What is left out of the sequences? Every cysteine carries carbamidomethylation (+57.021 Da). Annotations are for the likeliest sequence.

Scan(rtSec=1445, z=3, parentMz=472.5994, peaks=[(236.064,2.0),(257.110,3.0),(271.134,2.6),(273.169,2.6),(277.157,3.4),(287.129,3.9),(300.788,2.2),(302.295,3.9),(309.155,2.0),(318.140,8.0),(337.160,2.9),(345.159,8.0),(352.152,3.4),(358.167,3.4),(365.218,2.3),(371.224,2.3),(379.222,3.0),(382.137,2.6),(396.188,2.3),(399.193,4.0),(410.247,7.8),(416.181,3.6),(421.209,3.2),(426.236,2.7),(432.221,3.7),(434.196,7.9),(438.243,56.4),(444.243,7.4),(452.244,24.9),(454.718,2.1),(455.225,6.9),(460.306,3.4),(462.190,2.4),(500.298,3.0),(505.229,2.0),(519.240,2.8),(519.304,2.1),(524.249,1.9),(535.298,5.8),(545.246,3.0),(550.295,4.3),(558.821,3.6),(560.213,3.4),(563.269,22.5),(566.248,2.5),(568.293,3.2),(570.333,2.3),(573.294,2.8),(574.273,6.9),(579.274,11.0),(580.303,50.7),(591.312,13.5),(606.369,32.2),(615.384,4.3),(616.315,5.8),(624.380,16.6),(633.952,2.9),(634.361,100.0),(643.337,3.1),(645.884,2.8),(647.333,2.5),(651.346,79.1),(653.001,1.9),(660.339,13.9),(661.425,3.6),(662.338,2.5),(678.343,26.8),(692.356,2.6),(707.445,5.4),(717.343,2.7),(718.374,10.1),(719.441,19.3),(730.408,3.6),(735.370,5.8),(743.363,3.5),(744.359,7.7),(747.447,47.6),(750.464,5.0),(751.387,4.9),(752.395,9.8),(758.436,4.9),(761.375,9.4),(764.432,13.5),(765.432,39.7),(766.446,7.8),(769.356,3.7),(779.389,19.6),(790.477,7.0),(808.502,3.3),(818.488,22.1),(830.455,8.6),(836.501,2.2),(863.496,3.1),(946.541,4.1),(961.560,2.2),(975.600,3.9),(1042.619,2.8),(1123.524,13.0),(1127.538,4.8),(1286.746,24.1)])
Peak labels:
  365.218 y3
  452.244 y4
  580.303 y5
  651.346 y6
  764.432 y7
  863.496 y8
  558.821 y10++
  615.384 y11++
  1286.746 y12
  277.157 b5++
  836.501 b8
  606.369 y11-H2O++
  438.243 b4-H2O
  535.298 b5-H2O
  634.361 b6-H2O
  747.447 b7-H2O
  818.488 b8-H2O
  410.247 b8-NH3++
  946.541 b9-H2O
  591.312 b11-NH3++
  808.502 a8
Shortlist:
1) EGLRPVLAQSFAK	99%
Calculated mass: 1414.7932 Da | Intensity explained: 52% | Backbone bonds with an ion: 9 of 12 | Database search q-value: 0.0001 | Source protein: Aspartate aminotransferase (PDIGIT_LOCUS1041, A0A9W4U2J4) | Neutral mass: 1414.776 Da

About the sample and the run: Sample: Periconia digitata. Experimental condition: strain: Y3 (CNCM I-4278); material: mycelium. Digested with trypsin. Note that the instrument was timsTOF Pro.